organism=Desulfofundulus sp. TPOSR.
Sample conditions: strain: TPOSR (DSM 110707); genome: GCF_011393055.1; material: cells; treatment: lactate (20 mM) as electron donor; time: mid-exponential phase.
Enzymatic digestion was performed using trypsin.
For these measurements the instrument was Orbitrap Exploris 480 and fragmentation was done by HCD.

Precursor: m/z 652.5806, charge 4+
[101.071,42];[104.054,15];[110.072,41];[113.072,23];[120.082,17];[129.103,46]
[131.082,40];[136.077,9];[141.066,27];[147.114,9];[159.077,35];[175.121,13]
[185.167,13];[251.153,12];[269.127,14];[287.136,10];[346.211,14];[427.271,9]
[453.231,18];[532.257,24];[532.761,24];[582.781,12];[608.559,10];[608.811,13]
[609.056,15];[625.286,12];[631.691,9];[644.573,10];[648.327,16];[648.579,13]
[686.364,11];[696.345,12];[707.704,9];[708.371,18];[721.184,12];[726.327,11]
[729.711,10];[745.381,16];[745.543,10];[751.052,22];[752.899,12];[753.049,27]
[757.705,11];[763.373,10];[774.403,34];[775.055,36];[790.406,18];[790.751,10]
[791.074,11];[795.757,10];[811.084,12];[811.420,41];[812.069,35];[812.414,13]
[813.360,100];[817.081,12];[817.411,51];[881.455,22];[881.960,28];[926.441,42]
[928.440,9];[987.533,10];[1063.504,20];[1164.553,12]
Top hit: no confident match